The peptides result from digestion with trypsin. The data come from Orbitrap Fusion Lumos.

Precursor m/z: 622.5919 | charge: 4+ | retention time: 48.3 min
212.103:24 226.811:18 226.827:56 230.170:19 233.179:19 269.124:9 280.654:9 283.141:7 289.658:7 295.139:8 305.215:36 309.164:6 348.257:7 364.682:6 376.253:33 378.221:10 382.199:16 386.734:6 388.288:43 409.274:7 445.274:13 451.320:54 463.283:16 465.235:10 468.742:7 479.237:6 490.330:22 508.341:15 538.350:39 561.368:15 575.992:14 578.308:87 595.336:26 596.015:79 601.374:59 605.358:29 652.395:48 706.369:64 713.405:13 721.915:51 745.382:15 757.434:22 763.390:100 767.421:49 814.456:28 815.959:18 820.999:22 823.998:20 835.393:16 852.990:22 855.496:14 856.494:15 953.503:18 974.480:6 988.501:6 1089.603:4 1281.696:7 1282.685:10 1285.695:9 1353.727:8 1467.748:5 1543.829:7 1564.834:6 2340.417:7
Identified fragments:
- y1 +K[TMTpro], 451.32
- y2 +S, 538.35
- y3 +N, 652.40
- y4 +D, 767.42
- y5 +W, 953.50
- y7²⁺ +GK[TMTpro], 721.92
- y8²⁺ +A, 757.43
- y9²⁺ +N, 814.46
- b1 +[TMTpro]-A, 376.25
- b2 +S, 463.28
- b3 +D, 578.31
- b4 +Q, 706.37
- b5 +G, 763.39
- b7 +PN, 974.48
- y5-NH3²⁺, 468.74
- y7-NH3²⁺, 713.41
- b2-H2O, 445.27
- b5-H2O, 745.38
- a1, 348.26
- int. PN, 212.10
- int. GPN, 269.12
- int. QGP, 283.14
- int. GK[TMTpro], 490.33
- int. AGK[TMTpro], 561.37
- intact tag, 305.22
First choice: [TMTpro]-ASDQGPNAGK[TMTpro]WDNSK[TMTpro]
Conf.: 0.99
PTMs: a TMTpro tag on the N-terminus, a TMTpro tag on K10 and a TMTpro tag on K15; Elemental formula: C89[13C]21H174N24[15N]6O34; Monoisotopic mass: 2486.3335 Da; Matched intensity: 54%; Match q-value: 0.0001; Precursor neutral mass: 2486.338 Da; Order not fixed by the main ion series: G9-K10